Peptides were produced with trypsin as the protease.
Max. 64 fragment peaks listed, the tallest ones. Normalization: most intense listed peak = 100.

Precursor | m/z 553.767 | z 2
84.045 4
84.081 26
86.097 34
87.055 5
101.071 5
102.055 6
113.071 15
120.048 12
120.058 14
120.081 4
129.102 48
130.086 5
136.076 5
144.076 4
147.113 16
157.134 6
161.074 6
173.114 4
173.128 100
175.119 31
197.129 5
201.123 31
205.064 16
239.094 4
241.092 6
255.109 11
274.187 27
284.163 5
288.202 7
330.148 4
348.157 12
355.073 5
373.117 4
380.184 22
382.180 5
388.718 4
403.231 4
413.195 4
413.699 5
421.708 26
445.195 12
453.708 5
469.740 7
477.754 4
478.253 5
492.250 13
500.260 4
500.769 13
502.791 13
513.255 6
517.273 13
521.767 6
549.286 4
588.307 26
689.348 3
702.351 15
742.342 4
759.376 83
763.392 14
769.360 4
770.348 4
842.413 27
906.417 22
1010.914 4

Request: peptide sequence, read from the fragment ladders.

The precursor is at m/z 553.767, its charge is 2+, and its neutral mass is 1105.519 Da.

The y series goes from the C-terminus, and its starting value is water plus a proton (19.018):
y1 175.119: +156.101 = R
y2 274.187: +99.068 = V
y3 403.231: +129.044 = E
y4 517.273: +114.042 = N
y5 588.307: +71.034 = A
y6 702.351: +114.044 = N
y7 759.376: +57.025 = G
y8 906.417: +147.041 = M(+15.99)
Interval from the last y ion to the full peptide (MH+): 200.11 = possibly L/I + S, or T + V

b series, read from the N-terminus, starting from a proton (1.007):
b2 201.123: +200.116 = possibly L/I + S, or T + V
b3 348.157: +147.034 = M(+15.99)

Combined: [gap 200.116]M(ox)GNANEVR. These steps give only the mass of each gap.

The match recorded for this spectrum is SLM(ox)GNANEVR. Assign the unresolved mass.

SL weighs 200.116, for the gap of 200.116.
The whole peptide comes to 1105.519 Da, against 1105.519 measured.

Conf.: 99%
Assigned peaks: 175.119 is y1+, 274.187 is y2+, 403.231 is y3+, 517.273 is y4+, 588.307 is y5+, 702.351 is y6+, 759.376 is y7+, 906.417 is y8+, 453.708 is y8++, 201.123 is b2+, 348.157 is b3+, 742.342 is y7-NH3+, 842.413 is y8-CH4SO+, 421.708 is y8-CH4SO++, 445.195 is y8-NH3++, 330.148 is b3-H2O+, 173.128 is a2+, 521.767 is parent-CH4SO++, 205.064 is internal-M(ox)G, 84.045 is Imm-E-H2O, 86.097 is Imm-L/I, 87.055 is Imm-N, 102.055 is Imm-E